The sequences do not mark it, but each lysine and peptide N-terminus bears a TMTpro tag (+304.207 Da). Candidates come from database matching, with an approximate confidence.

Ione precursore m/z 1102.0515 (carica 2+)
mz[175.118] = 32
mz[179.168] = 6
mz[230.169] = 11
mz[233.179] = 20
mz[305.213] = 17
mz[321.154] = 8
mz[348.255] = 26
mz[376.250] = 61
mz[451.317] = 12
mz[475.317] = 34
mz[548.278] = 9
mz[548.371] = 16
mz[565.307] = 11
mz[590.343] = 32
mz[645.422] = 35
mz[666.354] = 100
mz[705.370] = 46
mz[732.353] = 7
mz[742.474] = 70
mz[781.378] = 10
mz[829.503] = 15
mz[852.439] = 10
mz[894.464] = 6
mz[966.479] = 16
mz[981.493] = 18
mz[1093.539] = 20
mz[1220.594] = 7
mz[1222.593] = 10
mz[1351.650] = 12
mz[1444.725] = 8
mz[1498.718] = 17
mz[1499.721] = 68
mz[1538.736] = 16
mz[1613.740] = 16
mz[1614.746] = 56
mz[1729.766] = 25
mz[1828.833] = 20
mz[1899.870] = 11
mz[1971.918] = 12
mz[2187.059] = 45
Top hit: AVDDFNQQSLDTNLYR
Probability: 99%
Lower-ranked matches: none close
Modifications: only the fixed ones; Chemical formula: C89[13C]7H148N24[15N]2O33; Monoisotopic mass: 2202.0878 Da; Bond coverage: 12 of 15; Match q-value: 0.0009; Neutral mass: 2202.088 Da; Order taken from the database: N13-Y15
Annotated peaks:
175.118: y1
305.213: tag ion
321.154: y2-NH3
348.255: a1
376.250: b1
475.317: b2
548.278: y4-NH3
565.307: y4
590.343: b3
666.354: y5
705.370: b4
781.378: y6
852.439: b5
894.464: y7
966.479: b6
981.493: y8
1093.539: parent-NH3^2+
1220.594: y10-NH3
1222.593: b8
1351.650: y11
1498.718: y12
1613.740: y13

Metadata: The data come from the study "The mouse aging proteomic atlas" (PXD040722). Organism: Mus musculus. Recorded for this sample: strain: C57BL/6J; genotype: wild type; mixed in run: ages 6, 15, 24 and 30 months. Digestion enzyme: trypsin. Source instrument: Orbitrap Fusion Lumos.